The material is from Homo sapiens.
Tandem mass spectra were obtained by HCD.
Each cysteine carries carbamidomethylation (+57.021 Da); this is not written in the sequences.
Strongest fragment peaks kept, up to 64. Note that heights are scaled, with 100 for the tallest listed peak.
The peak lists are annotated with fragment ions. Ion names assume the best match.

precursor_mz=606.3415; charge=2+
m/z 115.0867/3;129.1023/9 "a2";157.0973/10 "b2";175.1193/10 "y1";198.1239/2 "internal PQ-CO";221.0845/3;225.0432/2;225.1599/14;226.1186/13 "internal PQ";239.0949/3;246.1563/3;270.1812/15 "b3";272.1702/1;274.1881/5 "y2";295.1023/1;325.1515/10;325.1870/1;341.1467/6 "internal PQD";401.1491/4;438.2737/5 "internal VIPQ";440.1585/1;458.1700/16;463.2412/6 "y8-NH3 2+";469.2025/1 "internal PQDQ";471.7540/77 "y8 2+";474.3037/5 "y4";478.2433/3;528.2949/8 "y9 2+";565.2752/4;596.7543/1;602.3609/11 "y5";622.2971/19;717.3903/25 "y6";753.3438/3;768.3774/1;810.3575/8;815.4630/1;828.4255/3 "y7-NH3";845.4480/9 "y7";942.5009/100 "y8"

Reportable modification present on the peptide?
No, nothing to report.

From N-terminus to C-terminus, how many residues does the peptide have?
The peptide has 11 residues.

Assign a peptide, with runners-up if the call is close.
GVIPQDQSIVR
Certainty: near certain
Also possible: none in contention

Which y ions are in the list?
y1, y2, y4, y5, y6, y7, y8 and y9.

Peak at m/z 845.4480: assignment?
The peak at m/z 845.4480 is y7: the last 7 residues (QDQSIVR), charge 1+.

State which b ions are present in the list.
b2 and b3.

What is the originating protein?
Solute carrier family 22 member 6 (SLC22A6, Q4U2R8), residues 413 to 423.